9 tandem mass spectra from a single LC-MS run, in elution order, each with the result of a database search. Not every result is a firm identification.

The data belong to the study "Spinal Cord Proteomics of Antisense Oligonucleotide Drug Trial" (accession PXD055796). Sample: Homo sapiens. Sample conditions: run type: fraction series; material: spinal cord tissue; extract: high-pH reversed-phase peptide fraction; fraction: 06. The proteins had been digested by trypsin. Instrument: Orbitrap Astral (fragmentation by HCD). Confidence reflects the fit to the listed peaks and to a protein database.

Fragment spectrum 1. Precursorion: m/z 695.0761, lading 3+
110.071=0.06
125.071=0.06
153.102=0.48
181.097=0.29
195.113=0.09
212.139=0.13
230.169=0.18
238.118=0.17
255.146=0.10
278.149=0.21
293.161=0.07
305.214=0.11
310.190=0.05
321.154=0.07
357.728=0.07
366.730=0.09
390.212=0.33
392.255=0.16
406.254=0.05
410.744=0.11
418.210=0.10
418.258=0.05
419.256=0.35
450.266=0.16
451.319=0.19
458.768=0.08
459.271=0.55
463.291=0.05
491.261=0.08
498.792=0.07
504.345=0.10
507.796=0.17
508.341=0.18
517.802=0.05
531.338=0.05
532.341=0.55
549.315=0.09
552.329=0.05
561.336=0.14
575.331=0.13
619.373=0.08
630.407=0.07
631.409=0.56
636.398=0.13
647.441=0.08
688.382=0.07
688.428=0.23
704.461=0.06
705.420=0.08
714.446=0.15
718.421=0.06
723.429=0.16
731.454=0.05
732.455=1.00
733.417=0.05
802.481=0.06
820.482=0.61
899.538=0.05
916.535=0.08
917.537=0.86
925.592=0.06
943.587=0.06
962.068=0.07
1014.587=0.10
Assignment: no peptide assigned

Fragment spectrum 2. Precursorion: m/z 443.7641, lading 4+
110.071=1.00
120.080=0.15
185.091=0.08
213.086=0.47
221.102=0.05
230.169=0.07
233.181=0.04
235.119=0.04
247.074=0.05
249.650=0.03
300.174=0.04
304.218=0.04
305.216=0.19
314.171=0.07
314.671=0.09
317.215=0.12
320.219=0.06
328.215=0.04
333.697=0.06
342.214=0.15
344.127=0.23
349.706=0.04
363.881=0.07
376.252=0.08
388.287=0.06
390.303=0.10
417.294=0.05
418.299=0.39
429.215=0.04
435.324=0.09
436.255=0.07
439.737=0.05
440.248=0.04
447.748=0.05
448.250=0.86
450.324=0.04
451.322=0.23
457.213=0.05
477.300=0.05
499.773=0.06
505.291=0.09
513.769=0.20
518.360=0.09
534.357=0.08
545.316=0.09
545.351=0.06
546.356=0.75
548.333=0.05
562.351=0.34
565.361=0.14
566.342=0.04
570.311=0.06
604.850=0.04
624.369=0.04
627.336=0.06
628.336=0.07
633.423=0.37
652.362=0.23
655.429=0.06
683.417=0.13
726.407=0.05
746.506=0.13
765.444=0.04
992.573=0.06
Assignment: [TMTpro]-LQHPDMLVT[Dehydrated]K[TMTpro] (prob. 90%)
Backbone bonds with an ion: 9 of 9
Residues whose order the peaks leave open: none
Peaks accounted for:
* 110.071 = immonium H
* 185.091 = PD-CO internal
* 213.086 = PD internal
* 235.119 = HP internal
* 247.074 = DM internal
* 305.216 = intact tag
* 317.215 = y3++
* 333.697 = b3-NH3++
* 342.214 = b3++
* 344.127 = PDM internal
* 390.303 = a1
* 418.299 = b1
* 439.737 = b5-NH3++
* 448.250 = b5++
* 451.322 = y1
* 457.213 = PDML internal
* 513.769 = b6++
* 518.360 = a2
* 534.357 = y2
* 545.316 = y7++
* 546.356 = b2
* 570.311 = b7++
* 633.423 = y3
* 652.362 = b9-H2O++
* 683.417 = b3
* 746.506 = y4
* 992.573 = y6

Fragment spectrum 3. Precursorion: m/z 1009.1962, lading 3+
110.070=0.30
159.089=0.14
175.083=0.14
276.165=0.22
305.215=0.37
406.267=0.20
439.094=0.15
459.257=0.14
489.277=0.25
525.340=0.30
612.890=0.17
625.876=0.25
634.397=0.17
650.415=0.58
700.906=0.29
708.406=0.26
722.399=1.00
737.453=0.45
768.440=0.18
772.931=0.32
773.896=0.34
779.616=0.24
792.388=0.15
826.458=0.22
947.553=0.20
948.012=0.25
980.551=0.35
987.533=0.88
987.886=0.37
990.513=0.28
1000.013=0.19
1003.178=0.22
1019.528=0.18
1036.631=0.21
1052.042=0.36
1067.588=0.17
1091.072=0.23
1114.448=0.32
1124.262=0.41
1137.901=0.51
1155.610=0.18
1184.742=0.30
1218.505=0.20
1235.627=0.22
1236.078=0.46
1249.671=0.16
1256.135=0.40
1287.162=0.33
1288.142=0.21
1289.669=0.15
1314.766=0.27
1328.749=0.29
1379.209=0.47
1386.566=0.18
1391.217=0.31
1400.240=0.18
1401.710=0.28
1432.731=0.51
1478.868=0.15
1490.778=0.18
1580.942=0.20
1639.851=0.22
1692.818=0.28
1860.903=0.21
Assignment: [TMTpro]-M[Oxidation]K[TMTpro]PWFEVGDENSGWSAQK[TMTpro] via the M+1 peak (prob. 70%)
Peaks accounted for:
* 159.089 = immonium W
* 305.215 = intact tag
* 650.415 = y3
* 722.399 = b6++
* 737.453 = y4
* 980.551 = y6
* 987.533 = prec-CH4SO+++
* 1003.178 = prec-NH3+++
* 1067.588 = y7
* 1287.162 = y17++
* 1314.766 = b5
* 1478.868 = b7-CH4SO
* 1692.818 = y13-H2O

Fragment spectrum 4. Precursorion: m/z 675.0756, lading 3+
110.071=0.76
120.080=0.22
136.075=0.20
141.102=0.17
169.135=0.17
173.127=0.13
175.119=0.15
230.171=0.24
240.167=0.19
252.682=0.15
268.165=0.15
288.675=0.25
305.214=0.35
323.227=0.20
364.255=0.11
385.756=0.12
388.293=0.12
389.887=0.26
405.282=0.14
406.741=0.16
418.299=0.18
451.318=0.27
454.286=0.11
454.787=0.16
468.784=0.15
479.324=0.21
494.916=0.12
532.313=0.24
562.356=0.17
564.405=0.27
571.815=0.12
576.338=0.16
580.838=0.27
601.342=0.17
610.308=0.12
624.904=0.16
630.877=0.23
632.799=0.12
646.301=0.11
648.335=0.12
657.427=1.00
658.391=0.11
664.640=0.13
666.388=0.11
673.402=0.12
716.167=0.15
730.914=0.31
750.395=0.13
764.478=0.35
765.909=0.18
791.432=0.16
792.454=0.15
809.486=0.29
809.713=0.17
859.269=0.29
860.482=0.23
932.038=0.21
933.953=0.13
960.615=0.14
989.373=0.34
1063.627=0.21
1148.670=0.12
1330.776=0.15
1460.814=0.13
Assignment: [TMTpro]-RN[Deamidated]VIFQPVAELK[TMTpro] (prob. 95%)
Backbone bonds with an ion: 7 of 11
Residues whose order the peaks leave open: R1-N2, V3-Q6
Peaks accounted for:
* 120.080 = immonium F
* 268.165 = PVA internal
* 288.675 = b2++
* 305.214 = intact tag
* 451.318 = y1
* 532.313 = b6++
* 564.405 = y2
* 576.338 = b2
* 580.838 = b7++
* 658.391 = b3-NH3
* 666.388 = y9-NH3++
* 764.478 = y4
* 960.615 = y6
* 1063.627 = b6
* 1330.776 = b9

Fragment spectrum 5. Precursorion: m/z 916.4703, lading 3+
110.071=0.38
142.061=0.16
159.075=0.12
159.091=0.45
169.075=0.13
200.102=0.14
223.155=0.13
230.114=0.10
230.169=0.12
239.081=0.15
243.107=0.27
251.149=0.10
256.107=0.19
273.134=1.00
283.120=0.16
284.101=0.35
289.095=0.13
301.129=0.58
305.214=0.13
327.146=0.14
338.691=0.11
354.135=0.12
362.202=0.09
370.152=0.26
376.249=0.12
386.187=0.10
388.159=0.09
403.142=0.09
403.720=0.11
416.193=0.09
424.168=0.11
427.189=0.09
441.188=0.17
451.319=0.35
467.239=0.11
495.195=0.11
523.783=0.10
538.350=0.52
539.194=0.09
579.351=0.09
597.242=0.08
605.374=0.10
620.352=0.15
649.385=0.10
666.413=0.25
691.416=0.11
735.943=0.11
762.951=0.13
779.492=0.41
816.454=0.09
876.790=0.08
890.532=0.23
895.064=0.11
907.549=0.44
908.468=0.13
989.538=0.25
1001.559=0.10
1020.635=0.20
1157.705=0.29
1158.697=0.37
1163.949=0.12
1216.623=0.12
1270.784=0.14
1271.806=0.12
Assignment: NWSAAGNAFC[Carbamidomethyl]QAAQLHLQLQSK[TMTpro] (prob. 90%)
Backbone bonds with an ion: 10 of 21
Residues whose order the peaks leave open: N1-W2, A4-Q14
Peaks accounted for:
* 110.071 = immonium H
* 159.075 = SA internal
* 159.091 = immonium W
* 200.102 = QA internal
* 223.155 = LH-CO internal
* 230.114 = SAA internal
* 243.107 = AGN internal
* 251.149 = LH internal
* 273.134 = a2
* 283.120 = b2-H2O
* 284.101 = b2-NH3
* 289.095 = C[Carbamidomethyl]Q internal
* 301.129 = b2
* 305.214 = intact tag
* 370.152 = b3-H2O
* 388.159 = b3
* 416.193 = WSAA internal
* 441.188 = b4-H2O
* 451.319 = y1
* 538.350 = y2
* 579.351 = y7++
* 649.385 = y3-NH3
* 666.413 = y3
* 691.416 = y9-NH3++
* 779.492 = y4
* 890.532 = y5-NH3
* 907.549 = y5
* 1020.635 = y6
* 1157.705 = y7
* 1270.784 = y8

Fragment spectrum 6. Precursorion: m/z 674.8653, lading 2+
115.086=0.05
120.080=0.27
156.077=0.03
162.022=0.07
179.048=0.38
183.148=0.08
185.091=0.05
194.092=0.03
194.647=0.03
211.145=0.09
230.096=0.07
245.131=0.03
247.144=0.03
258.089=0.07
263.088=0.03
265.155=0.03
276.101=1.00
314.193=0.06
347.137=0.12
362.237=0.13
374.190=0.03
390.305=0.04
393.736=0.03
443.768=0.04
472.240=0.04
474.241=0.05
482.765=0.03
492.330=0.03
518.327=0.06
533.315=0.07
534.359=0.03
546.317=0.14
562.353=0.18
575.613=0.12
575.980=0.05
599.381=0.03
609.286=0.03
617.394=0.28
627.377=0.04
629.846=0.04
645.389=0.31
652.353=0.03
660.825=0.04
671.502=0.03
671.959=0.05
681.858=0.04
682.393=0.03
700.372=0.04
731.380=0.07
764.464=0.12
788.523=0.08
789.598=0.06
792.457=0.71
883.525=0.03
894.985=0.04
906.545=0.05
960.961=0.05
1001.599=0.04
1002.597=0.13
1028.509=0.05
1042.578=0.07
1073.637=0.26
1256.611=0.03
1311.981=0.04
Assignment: [TMTpro]-GPSVFPLAPC[Carbamidomethyl] (prob. 99%)
Backbone bonds with an ion: 7 of 9
Residues whose order the peaks leave open: P2-S3, P6-L7
Peaks accounted for:
* 120.080 = immonium F
* 179.048 = y1
* 183.148 = PL-CO internal
* 185.091 = PS internal
* 211.145 = PL internal
* 245.131 = FP internal
* 247.144 = VF internal
* 258.089 = y2-H2O
* 276.101 = y2
* 347.137 = y3
* 362.237 = b1
* 518.327 = a3
* 546.317 = b3
* 617.394 = a4
* 627.377 = b4-H2O
* 645.389 = b4
* 764.464 = a5
* 792.457 = b5
* 1002.597 = b7
* 1073.637 = b8

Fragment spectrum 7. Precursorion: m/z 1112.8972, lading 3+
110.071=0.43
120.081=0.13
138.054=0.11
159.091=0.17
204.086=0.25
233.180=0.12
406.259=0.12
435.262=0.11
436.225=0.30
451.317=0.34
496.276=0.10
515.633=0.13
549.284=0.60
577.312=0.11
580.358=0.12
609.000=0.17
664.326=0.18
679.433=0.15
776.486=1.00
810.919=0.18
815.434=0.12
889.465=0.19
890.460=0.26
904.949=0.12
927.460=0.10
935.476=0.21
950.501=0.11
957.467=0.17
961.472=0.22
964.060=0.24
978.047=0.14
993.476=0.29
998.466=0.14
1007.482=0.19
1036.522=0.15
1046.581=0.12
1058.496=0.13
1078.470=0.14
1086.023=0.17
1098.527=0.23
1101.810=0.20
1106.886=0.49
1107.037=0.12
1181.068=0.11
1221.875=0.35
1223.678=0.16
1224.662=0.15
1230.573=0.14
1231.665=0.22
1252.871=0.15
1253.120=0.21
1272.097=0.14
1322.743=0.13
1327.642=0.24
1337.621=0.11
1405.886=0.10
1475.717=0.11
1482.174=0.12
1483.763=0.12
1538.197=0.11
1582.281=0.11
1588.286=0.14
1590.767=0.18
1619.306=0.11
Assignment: [TMTpro]-EDGPSVFGSFFLQHC[Carbamidomethyl]VTMNTPVEK[TMTpro] via the M+2 peak (prob. 90%)
Backbone bonds with an ion: 11 of 23
Residues whose order the peaks leave open: E1-D2, G3-V6, G8-F10, F11-C15, M18-T20
Peaks accounted for:
* 110.071 = immonium H
* 120.081 = immonium F
* 406.259 = a1
* 451.317 = y1
* 549.284 = b2
* 580.358 = y2
* 679.433 = y3
* 776.486 = y4
* 889.465 = b6
* 998.466 = b15-NH3++
* 1036.522 = b7
* 1098.527 = b17-NH3++
* 1107.037 = b17++
* 1223.678 = y8
* 1322.743 = y9
* 1327.642 = b10

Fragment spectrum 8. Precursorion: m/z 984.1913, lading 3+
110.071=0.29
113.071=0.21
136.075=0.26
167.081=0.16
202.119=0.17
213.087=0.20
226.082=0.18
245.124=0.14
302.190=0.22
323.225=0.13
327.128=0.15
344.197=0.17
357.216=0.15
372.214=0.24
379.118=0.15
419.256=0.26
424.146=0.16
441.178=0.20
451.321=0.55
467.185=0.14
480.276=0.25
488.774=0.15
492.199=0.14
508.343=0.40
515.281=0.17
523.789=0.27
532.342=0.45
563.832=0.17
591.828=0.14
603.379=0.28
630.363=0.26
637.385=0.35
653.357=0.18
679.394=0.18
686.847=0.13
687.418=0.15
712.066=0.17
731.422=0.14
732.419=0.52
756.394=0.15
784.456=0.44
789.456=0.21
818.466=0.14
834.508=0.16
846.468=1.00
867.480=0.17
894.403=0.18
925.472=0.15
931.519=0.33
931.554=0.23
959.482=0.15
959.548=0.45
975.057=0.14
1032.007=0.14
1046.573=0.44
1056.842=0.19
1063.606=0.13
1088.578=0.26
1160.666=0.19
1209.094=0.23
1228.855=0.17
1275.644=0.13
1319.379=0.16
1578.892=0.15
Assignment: [TMTpro]-NLAENISRVLYPNDN[Deamidated]FFEGK[TMTpro] via the M+1 peak (prob. 55%); [TMTpro]-NLAENISRVLYPN[Deamidated]DNFFEGK[TMTpro] via the M+1 peak (prob. 35%)
Peaks accounted for for the first candidate:
* 136.075 = immonium Y
* 327.128 = PND internal
* 419.256 = b1
* 451.321 = y1
* 508.343 = y2
* 532.342 = b2
* 603.379 = b3
* 637.385 = y3
* 686.847 = y9++
* 732.419 = b4
* 784.456 = y4
* 789.456 = b11++
* 818.466 = a5
* 846.468 = b5
* 931.519 = y5
* 931.554 = a6
* 959.548 = b6
* 1046.573 = b7

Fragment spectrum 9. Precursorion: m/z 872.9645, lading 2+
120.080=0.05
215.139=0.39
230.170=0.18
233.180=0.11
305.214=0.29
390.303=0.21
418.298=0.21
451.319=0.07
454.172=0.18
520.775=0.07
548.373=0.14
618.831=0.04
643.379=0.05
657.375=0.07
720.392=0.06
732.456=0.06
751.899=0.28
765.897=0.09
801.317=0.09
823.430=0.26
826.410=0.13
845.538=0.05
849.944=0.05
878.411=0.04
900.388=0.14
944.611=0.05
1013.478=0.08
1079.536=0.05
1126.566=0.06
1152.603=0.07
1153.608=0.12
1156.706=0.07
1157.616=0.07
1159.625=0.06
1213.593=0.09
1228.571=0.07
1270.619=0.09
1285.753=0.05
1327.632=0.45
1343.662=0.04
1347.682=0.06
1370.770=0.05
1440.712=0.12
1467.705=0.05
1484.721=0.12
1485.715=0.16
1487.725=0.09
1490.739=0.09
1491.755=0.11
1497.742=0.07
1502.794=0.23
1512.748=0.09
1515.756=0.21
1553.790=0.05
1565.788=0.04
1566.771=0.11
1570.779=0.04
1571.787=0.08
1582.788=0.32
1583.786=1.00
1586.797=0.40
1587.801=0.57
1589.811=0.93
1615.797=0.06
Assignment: [TMTpro]-LGGSLIVAFEGC[Carbamidomethyl]PV and a sodium ion in place of a proton (+21.982 Da), position not fixed by the fragments (prob. 90%)
Peaks accounted for:
* 120.080 = immonium F
* 215.139 = y2
* 305.214 = intact tag
* 390.303 = a1
* 418.298 = b1
* 732.456 = b5
* 801.317 = y7
* 845.538 = b6
* 900.388 = y8
* 944.611 = b7
* 1013.478 = y9
* 1126.566 = y10
* 1213.593 = y11
* 1270.619 = y12
* 1327.632 = y13
* 1370.770 = b11